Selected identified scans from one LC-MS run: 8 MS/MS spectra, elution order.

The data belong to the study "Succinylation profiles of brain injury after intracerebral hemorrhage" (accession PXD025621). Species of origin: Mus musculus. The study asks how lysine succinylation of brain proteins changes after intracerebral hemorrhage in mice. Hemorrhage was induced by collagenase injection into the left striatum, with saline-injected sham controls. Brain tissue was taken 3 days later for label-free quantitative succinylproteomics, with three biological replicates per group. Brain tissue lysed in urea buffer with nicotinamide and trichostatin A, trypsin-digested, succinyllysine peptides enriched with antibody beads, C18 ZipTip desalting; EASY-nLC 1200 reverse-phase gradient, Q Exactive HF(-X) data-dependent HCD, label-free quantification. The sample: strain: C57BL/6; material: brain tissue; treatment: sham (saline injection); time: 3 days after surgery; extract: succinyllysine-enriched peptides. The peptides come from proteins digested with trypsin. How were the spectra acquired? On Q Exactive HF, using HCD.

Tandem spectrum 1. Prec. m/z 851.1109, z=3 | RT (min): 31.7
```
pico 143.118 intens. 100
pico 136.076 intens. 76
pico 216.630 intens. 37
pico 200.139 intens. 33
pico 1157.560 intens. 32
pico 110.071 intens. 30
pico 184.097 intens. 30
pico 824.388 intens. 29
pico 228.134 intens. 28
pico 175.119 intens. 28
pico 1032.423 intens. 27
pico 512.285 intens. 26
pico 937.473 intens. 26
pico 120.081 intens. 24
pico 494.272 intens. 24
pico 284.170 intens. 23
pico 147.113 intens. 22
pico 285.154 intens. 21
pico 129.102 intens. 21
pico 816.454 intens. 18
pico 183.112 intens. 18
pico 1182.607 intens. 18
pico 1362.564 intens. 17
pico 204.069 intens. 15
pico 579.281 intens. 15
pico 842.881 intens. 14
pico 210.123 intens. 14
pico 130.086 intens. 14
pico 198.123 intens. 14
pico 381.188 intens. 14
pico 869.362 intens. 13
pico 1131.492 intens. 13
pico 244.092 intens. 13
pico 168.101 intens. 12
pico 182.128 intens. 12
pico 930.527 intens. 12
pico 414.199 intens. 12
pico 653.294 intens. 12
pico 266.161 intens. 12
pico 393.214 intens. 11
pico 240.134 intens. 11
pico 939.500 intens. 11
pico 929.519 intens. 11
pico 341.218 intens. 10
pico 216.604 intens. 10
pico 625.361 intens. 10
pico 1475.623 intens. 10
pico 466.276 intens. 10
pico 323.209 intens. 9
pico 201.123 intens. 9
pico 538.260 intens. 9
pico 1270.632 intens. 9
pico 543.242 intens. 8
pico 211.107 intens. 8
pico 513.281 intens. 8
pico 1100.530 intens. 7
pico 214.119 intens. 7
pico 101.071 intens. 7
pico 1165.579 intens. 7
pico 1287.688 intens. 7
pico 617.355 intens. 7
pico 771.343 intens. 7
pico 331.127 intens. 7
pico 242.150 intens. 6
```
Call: VGSHITGGDIYGIVNENSLIK(succ)HK [confident, 99%]
Ions assigned: [(110.071, "Imm-H"), (129.102, "a2"), (130.086, "y1-17"), (136.076, "Imm-Y"), (147.113, "y1"), (266.161, "y2-18"), (284.170, "y2"), (331.127, "internal-ENS"), (381.188, "b4"), (466.276, "a5"), (494.272, "b5"), (512.285, "y3"), (579.281, "b12^2+"), (625.361, "y4"), (824.388, "b9"), (937.473, "b10"), (1100.530, "b11"), (1157.560, "b12"), (1165.579, "y9-17"), (1182.607, "y9"), (1270.632, "b13")]

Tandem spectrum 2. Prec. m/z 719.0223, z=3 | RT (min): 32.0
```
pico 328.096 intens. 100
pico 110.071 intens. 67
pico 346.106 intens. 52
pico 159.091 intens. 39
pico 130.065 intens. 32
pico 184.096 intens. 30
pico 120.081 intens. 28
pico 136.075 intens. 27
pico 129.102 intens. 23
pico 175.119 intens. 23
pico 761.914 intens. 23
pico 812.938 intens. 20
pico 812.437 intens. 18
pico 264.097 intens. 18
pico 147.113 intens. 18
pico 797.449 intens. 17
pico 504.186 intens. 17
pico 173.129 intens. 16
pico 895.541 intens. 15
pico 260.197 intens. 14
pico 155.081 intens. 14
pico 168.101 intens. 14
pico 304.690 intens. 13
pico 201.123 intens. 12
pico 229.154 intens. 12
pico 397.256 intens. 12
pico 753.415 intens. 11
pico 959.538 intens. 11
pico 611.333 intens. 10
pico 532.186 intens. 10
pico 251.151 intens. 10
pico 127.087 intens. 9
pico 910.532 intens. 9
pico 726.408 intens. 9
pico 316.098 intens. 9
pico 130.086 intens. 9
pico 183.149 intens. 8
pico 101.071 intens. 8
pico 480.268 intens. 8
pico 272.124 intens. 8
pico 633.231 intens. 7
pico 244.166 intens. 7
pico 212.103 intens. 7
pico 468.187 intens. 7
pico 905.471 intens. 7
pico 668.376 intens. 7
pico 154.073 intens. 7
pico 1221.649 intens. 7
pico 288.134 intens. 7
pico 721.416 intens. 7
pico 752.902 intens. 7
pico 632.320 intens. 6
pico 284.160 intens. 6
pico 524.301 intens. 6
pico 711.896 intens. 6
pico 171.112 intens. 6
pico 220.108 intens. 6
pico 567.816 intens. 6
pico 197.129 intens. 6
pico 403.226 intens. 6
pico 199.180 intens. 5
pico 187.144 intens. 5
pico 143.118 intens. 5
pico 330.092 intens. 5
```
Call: (pyro)-QSM(ox)WTSTISSHLATK(succ)HLK [confident, 99%]
Ions assigned: [(101.071, "Imm-Q"), (110.071, "Imm-H"), (129.102, "y1-18"), (130.086, "y1-17"), (147.113, "y1"), (159.091, "Imm-W"), (173.129, "internal-IS-28"), (201.123, "internal-IS"), (251.151, "internal-HL"), (260.197, "y2"), (288.134, "internal-WT"), (328.096, "b3-18"), (346.106, "b3"), (397.256, "y3"), (468.187, "b4-64"), (524.301, "y8^2+"), (532.186, "b4"), (567.816, "y9^2+"), (611.333, "y10^2+"), (633.231, "b5"), (726.408, "y5"), (752.902, "y13-18^2+"), (761.914, "y13^2+"), (797.449, "y6"), (812.437, "y14^2+"), (812.938, "y14^2+ 13C"), (905.471, "y15^2+"), (910.532, "y7"), (1221.649, "y10")]

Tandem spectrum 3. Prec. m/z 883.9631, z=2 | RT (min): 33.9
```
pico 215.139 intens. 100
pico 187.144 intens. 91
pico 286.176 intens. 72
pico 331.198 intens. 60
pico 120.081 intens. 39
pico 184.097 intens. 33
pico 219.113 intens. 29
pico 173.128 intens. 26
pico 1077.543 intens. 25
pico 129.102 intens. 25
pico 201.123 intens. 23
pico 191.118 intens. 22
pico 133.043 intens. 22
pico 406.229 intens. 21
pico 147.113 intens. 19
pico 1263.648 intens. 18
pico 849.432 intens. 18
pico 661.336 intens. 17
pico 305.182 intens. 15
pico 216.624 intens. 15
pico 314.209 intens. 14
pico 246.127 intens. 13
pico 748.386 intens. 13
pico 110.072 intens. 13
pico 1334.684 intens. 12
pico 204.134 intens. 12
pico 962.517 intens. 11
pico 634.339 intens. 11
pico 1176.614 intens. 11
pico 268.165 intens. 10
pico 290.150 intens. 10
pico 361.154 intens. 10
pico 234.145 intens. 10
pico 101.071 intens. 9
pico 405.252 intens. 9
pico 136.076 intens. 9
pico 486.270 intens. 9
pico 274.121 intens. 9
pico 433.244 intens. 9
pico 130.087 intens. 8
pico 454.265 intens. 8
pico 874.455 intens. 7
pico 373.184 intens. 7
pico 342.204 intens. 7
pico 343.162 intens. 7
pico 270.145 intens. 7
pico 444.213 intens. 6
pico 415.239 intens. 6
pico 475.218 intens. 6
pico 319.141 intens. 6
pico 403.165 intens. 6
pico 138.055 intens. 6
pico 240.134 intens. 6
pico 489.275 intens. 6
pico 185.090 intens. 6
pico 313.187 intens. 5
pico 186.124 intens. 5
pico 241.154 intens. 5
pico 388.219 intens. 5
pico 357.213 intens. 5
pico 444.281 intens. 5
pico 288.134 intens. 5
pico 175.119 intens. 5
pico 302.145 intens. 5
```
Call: TLAFASVDLTNK(succ)TTGK [confident, 99%]
Ions assigned: [(120.081, "Imm-F"), (129.102, "y1-18"), (130.087, "y1-17"), (147.113, "y1"), (186.124, "y2-18"), (187.144, "a2"), (191.118, "internal-AF-28"), (204.134, "y2"), (215.139, "b2"), (219.113, "internal-AF"), (268.165, "b3-18"), (286.176, "b3"), (290.150, "internal-AFA"), (305.182, "y3"), (343.162, "internal-NK(succ)"), (388.219, "y4-18"), (405.252, "a4"), (406.229, "y4"), (415.239, "b4-18"), (433.244, "b4"), (486.270, "b5-18"), (634.339, "y5"), (748.386, "y6"), (849.432, "y7"), (962.517, "y8"), (1077.543, "y9"), (1176.614, "y10"), (1263.648, "y11"), (1334.684, "y12")]

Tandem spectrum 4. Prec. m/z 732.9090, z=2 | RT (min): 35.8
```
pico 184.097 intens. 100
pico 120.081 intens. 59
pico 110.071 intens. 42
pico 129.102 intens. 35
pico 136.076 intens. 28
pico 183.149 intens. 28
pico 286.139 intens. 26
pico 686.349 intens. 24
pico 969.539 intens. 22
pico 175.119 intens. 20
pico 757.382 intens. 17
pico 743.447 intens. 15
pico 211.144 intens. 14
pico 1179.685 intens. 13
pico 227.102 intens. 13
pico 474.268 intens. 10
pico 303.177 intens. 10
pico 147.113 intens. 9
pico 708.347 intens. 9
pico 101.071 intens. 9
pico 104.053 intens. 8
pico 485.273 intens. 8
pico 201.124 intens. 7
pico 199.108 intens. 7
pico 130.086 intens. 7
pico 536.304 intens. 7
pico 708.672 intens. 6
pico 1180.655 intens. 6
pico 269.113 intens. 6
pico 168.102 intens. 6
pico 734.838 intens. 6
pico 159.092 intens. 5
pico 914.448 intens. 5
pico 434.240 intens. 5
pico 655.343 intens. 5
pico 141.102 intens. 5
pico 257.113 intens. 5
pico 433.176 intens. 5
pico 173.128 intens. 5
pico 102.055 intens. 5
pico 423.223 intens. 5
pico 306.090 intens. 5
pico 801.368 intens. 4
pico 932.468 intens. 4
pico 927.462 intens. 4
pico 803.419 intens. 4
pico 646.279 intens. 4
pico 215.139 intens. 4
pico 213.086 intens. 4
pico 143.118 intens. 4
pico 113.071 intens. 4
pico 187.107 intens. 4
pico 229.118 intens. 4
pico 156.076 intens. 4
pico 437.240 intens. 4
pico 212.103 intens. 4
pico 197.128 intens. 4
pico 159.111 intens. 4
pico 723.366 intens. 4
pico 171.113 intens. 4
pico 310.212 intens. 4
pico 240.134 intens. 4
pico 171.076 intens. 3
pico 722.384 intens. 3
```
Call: GK(succ)PLPEPVLWTK [fairly confident, 90%]
Ions assigned: [(102.055, "Imm-E"), (129.102, "y1-18"), (130.086, "y1-17"), (147.113, "y1"), (159.092, "Imm-W"), (269.113, "b2-17"), (286.139, "b2"), (434.240, "y3"), (485.273, "y8^2+"), (743.447, "y6"), (969.539, "y8"), (1179.685, "y10")]

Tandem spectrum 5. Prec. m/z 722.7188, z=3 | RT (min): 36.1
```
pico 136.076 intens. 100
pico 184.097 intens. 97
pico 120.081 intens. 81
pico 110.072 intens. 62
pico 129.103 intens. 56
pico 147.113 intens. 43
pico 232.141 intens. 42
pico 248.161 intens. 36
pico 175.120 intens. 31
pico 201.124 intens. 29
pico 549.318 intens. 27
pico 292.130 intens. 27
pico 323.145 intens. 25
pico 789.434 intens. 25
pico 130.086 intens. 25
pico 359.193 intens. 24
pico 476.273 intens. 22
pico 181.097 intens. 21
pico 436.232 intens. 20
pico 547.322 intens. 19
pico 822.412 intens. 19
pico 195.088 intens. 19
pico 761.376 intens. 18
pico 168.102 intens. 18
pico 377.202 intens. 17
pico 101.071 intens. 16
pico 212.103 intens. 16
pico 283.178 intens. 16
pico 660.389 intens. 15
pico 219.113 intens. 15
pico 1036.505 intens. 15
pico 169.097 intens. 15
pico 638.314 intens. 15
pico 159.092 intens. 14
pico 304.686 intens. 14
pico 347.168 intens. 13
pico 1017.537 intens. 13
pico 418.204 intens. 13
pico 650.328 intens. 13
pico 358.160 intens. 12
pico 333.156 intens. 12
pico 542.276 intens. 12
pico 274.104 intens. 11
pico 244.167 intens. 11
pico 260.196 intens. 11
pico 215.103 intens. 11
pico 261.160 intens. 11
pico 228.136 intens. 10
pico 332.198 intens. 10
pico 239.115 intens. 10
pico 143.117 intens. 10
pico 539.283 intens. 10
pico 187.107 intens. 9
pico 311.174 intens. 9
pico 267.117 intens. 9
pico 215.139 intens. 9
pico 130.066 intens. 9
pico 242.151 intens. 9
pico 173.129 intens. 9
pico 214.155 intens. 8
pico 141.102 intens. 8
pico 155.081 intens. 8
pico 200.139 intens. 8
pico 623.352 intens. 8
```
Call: GHQLLSADVDIK(succ)ELAVETK [fairly confident, 90%]
Ions assigned: [(101.071, "Imm-Q"), (110.072, "Imm-H"), (129.103, "y1-18"), (130.086, "y1-17"), (147.113, "y1"), (195.088, "b2"), (248.161, "y2"), (274.104, "internal-SAD"), (323.145, "b3"), (359.193, "y3-18"), (377.202, "y3"), (436.232, "b4"), (476.273, "y4"), (549.318, "b5"), (660.389, "y6"), (789.434, "y7"), (822.412, "b8"), (1017.537, "y8"), (1036.505, "b10")]

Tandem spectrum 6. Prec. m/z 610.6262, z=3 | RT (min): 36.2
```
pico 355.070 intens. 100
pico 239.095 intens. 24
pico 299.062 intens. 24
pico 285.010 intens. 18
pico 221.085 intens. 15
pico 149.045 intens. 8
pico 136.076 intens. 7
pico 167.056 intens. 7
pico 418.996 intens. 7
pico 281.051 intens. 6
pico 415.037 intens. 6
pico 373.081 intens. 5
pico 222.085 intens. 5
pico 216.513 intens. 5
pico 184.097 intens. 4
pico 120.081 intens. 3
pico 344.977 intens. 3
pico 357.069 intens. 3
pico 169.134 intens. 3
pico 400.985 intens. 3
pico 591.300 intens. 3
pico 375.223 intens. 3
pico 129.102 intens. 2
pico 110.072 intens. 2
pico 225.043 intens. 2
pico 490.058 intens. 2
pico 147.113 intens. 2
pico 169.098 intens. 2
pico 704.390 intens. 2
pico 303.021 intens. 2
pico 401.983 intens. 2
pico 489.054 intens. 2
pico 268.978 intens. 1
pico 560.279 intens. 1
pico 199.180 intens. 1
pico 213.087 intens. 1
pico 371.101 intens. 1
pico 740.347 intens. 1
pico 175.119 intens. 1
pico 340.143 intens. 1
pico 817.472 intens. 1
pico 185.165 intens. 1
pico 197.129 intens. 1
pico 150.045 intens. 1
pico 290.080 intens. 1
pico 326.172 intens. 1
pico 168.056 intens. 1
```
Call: C(cam)EFQDAYVLLSEK(succ)K [fairly confident, 85%]
Ions assigned: [(120.081, "Imm-F"), (129.102, "y1-18"), (136.076, "Imm-Y"), (147.113, "y1"), (290.080, "b2"), (375.223, "y2"), (591.300, "y4"), (704.390, "y5"), (817.472, "y6")]

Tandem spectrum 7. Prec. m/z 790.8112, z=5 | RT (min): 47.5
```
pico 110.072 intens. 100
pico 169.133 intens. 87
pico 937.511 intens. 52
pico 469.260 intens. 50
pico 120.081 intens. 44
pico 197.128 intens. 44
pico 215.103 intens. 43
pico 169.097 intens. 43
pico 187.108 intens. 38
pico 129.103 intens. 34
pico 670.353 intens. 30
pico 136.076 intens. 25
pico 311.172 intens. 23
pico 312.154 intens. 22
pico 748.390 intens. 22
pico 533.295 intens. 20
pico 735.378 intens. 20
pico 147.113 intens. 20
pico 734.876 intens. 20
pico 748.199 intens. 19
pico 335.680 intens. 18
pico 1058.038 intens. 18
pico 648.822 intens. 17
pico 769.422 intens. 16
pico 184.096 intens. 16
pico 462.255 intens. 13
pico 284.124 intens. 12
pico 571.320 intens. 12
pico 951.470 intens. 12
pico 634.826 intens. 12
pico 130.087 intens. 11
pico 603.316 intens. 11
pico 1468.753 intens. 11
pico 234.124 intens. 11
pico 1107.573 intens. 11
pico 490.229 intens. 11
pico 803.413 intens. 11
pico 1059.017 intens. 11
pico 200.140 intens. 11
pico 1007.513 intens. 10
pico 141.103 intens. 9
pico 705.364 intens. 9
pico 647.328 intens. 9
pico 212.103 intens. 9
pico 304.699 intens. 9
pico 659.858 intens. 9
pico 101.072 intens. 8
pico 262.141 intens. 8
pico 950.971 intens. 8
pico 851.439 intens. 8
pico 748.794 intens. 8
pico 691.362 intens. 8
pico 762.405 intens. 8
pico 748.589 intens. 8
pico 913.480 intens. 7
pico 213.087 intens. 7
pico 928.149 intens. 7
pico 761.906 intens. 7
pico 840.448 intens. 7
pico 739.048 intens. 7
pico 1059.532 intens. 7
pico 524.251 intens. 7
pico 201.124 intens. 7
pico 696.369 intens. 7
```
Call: VDPVNFK(succ)LLSHC(cam)LLVTLASHHPADFTPAVHASLDK [fairly confident, 90%]
Ions assigned: [(110.072, "Imm-H"), (120.081, "Imm-F"), (129.103, "y1-18"), (130.087, "y1-17"), (141.103, "internal-PA-28"), (147.113, "y1"), (169.097, "internal-PA"), (169.133, "internal-PV-28"), (187.108, "a2"), (197.128, "internal-PV"), (201.124, "internal-LS"), (213.087, "internal-DP"), (215.103, "b2"), (262.141, "y2"), (284.124, "internal-PAD"), (311.172, "internal-PVN"), (312.154, "b3"), (335.680, "y6^2+"), (462.255, "y4"), (469.260, "y9^2+"), (490.229, "internal-NFK(succ)"), (533.295, "y5"), (603.316, "internal-NFK(succ)L"), (670.353, "y6"), (734.876, "y14^2+"), (735.378, "y14^2+ 13C"), (769.422, "y7"), (803.413, "y15^2+"), (937.511, "y9"), (950.971, "y18^2+"), (951.470, "y18^2+ 13C"), (1007.513, "y19^2+"), (1058.038, "y20^2+"), (1107.573, "y21^2+"), (1468.753, "y14")]

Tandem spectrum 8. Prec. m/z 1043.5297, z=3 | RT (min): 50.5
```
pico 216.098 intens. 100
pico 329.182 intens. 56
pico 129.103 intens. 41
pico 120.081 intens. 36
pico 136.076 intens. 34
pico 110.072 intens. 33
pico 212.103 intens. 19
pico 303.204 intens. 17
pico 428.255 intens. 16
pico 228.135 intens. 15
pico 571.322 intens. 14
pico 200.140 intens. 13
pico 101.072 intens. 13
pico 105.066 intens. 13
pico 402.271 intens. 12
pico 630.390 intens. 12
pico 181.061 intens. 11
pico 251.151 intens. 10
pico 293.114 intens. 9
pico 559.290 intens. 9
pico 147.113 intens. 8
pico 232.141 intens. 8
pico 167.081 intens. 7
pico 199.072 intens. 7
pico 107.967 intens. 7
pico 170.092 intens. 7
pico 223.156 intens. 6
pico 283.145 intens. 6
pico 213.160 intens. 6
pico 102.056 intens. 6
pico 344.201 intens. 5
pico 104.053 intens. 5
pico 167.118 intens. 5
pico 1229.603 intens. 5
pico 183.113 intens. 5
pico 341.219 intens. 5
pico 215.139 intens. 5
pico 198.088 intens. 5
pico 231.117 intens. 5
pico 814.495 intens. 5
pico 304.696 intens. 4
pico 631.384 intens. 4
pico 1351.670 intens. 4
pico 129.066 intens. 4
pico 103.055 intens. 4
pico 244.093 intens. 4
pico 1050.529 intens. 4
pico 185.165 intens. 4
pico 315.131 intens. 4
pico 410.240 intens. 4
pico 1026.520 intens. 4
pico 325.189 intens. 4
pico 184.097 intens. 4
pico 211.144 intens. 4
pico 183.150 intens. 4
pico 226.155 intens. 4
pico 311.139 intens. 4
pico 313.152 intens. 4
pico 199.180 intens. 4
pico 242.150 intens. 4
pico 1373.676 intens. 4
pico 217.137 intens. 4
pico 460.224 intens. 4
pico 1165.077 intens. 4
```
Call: SQIVMLEASAENILQQDFC(cam)HAIK(succ)VGVK [fairly confident, 90%]
Ions assigned: [(101.072, "Imm-Q"), (102.056, "Imm-E"), (104.053, "Imm-M"), (110.072, "Imm-H"), (120.081, "Imm-F"), (129.103, "y1-18"), (147.113, "y1"), (185.165, "internal-IV-28"), (198.088, "b2-18"), (199.072, "b2-17"), (200.140, "internal-NI-28"), (213.160, "internal-IV"), (216.098, "b2"), (228.135, "internal-NI"), (231.117, "internal-VM"), (242.150, "internal-QI"), (244.093, "internal-EN"), (303.204, "y3"), (315.131, "internal-AEN"), (329.182, "b3"), (341.219, "internal-QIV"), (344.201, "internal-IVM"), (402.271, "y4"), (410.240, "b4-18"), (428.255, "b4"), (559.290, "b5"), (630.390, "y5"), (814.495, "y7"), (1373.676, "y11")]